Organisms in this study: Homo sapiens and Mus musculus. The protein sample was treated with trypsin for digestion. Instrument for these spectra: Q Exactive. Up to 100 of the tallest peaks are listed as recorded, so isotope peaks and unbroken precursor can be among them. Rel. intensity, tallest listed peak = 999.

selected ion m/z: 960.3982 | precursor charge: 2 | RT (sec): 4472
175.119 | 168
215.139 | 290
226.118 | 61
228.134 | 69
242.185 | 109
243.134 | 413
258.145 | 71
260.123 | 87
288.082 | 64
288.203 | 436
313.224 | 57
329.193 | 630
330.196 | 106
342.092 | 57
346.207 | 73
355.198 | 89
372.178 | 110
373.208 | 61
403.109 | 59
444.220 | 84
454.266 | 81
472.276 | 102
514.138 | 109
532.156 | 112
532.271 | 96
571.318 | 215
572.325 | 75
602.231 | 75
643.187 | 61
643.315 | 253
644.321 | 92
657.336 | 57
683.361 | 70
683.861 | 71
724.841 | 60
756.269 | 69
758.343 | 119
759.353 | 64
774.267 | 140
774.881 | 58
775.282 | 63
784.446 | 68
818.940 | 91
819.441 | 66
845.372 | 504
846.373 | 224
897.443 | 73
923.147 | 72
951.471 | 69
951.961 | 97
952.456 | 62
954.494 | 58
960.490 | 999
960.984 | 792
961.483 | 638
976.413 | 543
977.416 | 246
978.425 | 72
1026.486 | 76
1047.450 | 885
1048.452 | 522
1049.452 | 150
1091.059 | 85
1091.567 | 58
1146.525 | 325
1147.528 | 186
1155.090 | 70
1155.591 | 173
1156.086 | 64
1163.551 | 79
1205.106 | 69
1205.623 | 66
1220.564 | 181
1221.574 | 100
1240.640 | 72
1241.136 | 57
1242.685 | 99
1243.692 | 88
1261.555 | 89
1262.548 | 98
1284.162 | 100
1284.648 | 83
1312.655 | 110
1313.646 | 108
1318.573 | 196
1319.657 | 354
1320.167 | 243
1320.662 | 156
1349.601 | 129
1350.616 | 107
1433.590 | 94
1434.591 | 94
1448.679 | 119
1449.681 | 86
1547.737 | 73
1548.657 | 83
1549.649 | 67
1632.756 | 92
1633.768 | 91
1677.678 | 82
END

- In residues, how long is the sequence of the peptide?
  18 amino acid residues.

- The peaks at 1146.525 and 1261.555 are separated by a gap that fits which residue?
  The spacing comes out at 115.030. That corresponds to aspartate (D), residue mass 115.027.

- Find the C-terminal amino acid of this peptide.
  Arginine, i.e. R.

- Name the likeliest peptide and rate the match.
  1. LEEDDGDVAMSDAQDGPR: firm

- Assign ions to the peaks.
  175.119: y1, 215.139: a2, 243.134: b2, 288.082: int DDG, 329.193: y3, 330.196: y3+i, 372.178: b3, 403.109: int DDGD, 444.220: y4, 602.231: b5, 643.315: y6, 644.321: y6+i, 756.269: b7-H2O, 758.343: y7, 759.353: y7+i, 774.267: b7, 845.372: y8, 846.373: y8+i, 976.413: y9, 977.416: y9+i, 978.425: y9+2i, 1047.450: y10, 1048.452: y10+i, 1049.452: y10+2i, 1146.525: y11, 1147.528: y11+i, 1261.555: y12, 1262.548: y12+i, 1318.573: y13, 1433.590: y14, 1434.591: y14+i, 1677.678: y16
Likely co-fragmented peptide: TGTIVVEGHELHDEDIR (2+, m/z 960.48): 260.123: b3, 288.203: y2, 373.208: b4, 472.276: b5, 532.271: y4, 897.443: y7, 1026.486: y8, 1163.551: y9, 1220.564: y10, 1349.601: y11, 1448.679: y12, 1547.737: y13, 1632.756: b15